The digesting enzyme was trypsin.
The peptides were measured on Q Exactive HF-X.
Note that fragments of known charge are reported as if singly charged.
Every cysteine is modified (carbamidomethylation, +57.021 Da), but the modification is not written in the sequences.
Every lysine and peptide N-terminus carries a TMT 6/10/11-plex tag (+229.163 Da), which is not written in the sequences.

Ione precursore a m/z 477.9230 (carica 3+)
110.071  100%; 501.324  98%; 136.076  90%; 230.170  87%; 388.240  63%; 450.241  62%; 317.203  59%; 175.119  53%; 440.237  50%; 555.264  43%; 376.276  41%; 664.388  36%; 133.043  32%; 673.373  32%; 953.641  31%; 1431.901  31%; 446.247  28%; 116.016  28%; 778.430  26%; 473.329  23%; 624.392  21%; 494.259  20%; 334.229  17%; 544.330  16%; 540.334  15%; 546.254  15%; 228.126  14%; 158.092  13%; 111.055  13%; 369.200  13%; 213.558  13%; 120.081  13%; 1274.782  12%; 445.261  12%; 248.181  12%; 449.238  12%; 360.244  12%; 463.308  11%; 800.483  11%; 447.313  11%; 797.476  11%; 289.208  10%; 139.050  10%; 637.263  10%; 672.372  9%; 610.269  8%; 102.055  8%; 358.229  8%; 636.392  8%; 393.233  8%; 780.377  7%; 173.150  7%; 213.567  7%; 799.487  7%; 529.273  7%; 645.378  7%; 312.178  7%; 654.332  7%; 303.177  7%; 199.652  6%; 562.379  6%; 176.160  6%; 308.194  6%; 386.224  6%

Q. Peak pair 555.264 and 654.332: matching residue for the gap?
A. The spacing of 99.068 matches valine (V), whose residue mass is 99.068.

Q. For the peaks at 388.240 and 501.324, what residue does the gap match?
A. Observed difference: 113.084. Matching residue: leucine or isoleucine (L/I). Residue mass: 113.084.

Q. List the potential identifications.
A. SALYNVDAGHR (prob. 99%)

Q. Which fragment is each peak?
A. H immonium 110.071; Y immonium 136.076; y1-NH3 158.092; y1 175.119; cleaved tag 230.170; a1 289.208; y2 312.178; b1 317.203; a2 360.244; y3 369.200; b2 388.240; y4 440.237; a3 473.329; b3 501.324; y5 555.264; a4 636.392; y6 654.332; b4 664.388; b5 778.430

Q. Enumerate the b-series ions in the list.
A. b1, b2, b3, b4 and b5.

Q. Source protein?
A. Prohibitin 1 (PHB1, P35232), residues 25 to 35.

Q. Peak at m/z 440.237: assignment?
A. At m/z 440.237 the ion is y4, which denotes the last 4 residues (AGHR), charge 1+.

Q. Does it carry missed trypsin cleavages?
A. Zero.